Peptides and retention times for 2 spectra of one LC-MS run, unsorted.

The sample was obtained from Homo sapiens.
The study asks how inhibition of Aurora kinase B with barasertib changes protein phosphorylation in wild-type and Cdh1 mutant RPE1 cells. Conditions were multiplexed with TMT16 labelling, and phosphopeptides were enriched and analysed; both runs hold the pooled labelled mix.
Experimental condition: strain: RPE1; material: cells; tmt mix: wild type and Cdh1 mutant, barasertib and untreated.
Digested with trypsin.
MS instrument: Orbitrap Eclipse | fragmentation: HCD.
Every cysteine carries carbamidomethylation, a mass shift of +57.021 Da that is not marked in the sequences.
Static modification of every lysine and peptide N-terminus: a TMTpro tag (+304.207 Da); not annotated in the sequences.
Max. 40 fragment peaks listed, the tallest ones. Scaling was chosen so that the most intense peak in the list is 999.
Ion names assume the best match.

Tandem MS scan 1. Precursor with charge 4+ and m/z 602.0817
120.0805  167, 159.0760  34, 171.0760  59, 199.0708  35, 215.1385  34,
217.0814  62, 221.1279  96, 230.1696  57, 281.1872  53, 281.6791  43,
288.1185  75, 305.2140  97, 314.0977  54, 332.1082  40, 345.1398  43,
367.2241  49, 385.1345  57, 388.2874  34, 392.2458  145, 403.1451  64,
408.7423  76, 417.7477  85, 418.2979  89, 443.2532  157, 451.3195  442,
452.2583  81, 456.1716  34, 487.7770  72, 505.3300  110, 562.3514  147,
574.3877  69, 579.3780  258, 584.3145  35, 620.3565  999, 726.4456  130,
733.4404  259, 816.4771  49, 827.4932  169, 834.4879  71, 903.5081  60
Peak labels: y1 (451.3195) | y2 (579.3780) | y3 (726.4456) | y4 (827.4932) | b1 (392.2458) | b2 (505.3300) | b3 (620.3565) | b4 (733.4404) | b5 (834.4879) | y2-NH3 (562.3514) | y2-NH3^2 (281.6791) | b5-H2O (816.4771) | b6-H2O (903.5081) | int SA (159.0760) | int SE-H2O (199.0708) | int IT (215.1385) | int SE (217.0814) | int SEA (288.1185) | int DSE-H2O (314.0977) | int DSE (332.1082) | int SAAD (345.1398) | int ADSE (403.1451) | immonium F (120.0805) | tag ion (305.2140)
Leading candidate: SIDITSAADSEAITFQK
Confidence: very strong
tR = 77.9 min

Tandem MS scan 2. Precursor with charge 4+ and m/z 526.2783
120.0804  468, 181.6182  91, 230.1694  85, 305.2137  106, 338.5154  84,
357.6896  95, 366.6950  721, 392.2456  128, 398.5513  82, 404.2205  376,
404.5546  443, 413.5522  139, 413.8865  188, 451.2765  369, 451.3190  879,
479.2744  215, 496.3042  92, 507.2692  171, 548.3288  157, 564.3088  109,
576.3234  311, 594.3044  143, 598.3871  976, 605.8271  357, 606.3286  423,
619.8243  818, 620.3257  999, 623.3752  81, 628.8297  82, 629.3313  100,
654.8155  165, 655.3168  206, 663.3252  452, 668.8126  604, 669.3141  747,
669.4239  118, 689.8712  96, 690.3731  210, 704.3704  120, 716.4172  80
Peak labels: y1 (451.3190) | y2 (598.3871) | y3 (669.4239) | b1 (392.2456) | b2 (479.2744) | b3 (594.3044) | b9^2 (668.8126) | b4-H3PO4 (663.3252) | b7-H3PO4^2 (507.2692) | b9-H3PO4^2 (619.8243) | int PPRPQ (576.3234) | immonium F (120.0804) | tag ion (305.2137) | b9-H3PO4^2 isotope (620.3257) | b9^2 isotope (669.3141)
Leading candidate: SSDS(ph)PPRPQPAFK
Confidence: very strong
tR = 28.5 min